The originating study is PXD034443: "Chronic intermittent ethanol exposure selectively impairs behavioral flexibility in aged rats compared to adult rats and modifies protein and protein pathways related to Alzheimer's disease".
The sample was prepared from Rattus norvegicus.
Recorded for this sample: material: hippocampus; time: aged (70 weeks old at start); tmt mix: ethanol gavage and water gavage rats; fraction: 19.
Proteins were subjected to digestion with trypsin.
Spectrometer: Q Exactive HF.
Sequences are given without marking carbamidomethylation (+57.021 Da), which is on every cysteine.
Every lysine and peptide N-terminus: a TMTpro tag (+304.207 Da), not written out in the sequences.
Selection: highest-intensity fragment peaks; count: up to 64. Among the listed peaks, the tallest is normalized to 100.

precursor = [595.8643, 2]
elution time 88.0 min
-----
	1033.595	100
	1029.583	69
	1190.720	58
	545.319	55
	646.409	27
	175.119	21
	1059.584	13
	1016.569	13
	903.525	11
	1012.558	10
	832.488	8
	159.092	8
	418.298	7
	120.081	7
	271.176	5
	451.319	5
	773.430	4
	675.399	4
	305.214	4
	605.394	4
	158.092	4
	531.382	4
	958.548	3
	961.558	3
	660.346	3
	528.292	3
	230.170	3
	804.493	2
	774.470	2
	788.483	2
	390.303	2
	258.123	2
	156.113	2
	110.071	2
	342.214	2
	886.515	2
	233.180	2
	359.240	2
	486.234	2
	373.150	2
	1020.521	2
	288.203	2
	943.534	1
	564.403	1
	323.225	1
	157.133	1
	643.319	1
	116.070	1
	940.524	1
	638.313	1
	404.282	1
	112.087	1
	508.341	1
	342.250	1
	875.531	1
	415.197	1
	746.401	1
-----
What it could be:
1. LLDWALR (99%)
Formula: C50[13C]7H92N12[15N]2O13
Calculated monoisotopic mass: 1189.7144 Da
Bond coverage: 6 of 6
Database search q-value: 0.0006
Protein: Metal transporter (Cnnm1, A0A8I6G7K3)
Species: Rattus norvegicus
Neutral mass: 1189.714 Da
Order not shown by the fragments: none
Marked peaks:
mz,ion
112.087,imm R-NH3
158.092,y1-NH3
159.092,imm W
175.119,y1
271.176,y2-NH3
288.203,y2
305.214,whole tag
342.214,y3-NH3
359.240,y3
373.150,int DWA
390.303,a1
415.197,int LDW
418.298,b1
486.234,int LDWA
528.292,y4-NH3
531.382,b2
545.319,y4
643.319,y5-NH3
646.409,b3
660.346,y5
773.430,y6
804.493,a4
832.488,b4
875.531,a5
903.525,b5
1190.720,precursor